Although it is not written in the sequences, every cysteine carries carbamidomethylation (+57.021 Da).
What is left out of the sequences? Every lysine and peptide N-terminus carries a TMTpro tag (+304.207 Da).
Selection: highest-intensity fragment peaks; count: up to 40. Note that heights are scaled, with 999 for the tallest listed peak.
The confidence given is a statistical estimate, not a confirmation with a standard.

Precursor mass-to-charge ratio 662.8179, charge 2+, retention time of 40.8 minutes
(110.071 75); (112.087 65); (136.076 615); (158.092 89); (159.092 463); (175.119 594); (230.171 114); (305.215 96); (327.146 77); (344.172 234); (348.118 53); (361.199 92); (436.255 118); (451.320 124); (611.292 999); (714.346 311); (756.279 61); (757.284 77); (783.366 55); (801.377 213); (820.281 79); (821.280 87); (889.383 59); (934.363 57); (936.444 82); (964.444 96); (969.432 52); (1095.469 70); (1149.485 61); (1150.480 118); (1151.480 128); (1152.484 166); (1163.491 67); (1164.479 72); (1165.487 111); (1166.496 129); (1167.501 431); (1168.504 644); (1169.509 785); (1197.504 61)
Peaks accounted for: {"y1+ +R": 175.119, "y2+ +W": 361.199, "y4+ +SY": 611.292, "y6+ +YD": 889.383, "b1+ +M": 436.255, "b3+ +YD": 714.346, "b4+ +S": 801.377, "b5+ +Y": 964.444, "y1-NH3+": 158.092, "y2-NH3+": 344.172, "b4-H2O+": 783.366, "a5+": 936.444, "immonium R-NH3": 112.087, "immonium Y": 136.076, "immonium W": 159.092, "intact tag": 305.215}
Best candidate: MYDSYWR - 0.99
Matched intensity: 53%
Bonds covered: 5 of 6
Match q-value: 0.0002
Species: Homo sapiens
Measured neutral mass: 1323.621 Da
Stretches of unproven order: Y2-D3

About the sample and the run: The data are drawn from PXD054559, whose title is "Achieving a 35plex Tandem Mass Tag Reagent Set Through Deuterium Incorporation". Sample organism: Homo sapiens. Peptides were generated by digestion with trypsin. Fragmentation by HCD.